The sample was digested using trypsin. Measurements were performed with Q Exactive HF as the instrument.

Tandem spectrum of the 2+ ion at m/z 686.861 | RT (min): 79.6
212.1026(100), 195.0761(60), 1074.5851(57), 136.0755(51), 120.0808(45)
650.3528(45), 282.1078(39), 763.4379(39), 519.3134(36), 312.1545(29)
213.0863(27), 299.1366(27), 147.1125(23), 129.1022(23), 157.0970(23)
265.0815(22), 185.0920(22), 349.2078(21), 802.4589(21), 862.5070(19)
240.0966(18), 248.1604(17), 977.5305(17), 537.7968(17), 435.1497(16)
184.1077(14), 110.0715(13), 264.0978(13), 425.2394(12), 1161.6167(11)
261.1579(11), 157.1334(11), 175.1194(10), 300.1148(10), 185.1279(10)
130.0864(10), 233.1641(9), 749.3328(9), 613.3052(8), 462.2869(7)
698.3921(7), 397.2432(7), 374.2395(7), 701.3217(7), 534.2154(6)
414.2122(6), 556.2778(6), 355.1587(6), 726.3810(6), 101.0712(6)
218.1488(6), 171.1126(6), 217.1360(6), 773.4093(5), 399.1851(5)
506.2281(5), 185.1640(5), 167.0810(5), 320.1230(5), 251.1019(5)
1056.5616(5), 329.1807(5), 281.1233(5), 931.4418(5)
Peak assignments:
* 147.1125 = y1
* 248.1604 = y2
* 349.2078 = y3
* 462.2869 = y4
* 519.3134 = y5
* 650.3528 = y6
* 763.4379 = y7
* 862.5070 = y8
* 977.5305 = y9
* 1074.5851 = y10
* 537.7968 = y10(2+)
* 1161.6167 = y11
* 212.1026 = b2
* 299.1366 = b3
* 129.1022 = y1-18
* 130.0864 = y1-17
* 195.0761 = b2-17
* 281.1233 = b3-18
* 282.1078 = b3-17
* 184.1077 = a2
* 157.0970 = int(PS-28)
* 167.0810 = int(PS-18)
* 171.1126 = int(GL)
* 185.0920 = int(PS)
* 213.0863 = int(PD)
* 312.1545 = int(PDV)
* 399.1851 = int(SPDV)
* 425.2394 = int(PDVI)
* 556.2778 = int(PDVIM)
* 613.3052 = int(PDVIMG)
Match: NPSPDVIMGLTTK (very high)
Backbone bonds with an ion: 11 of 12
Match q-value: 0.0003
Neutral mass: 1371.707 Da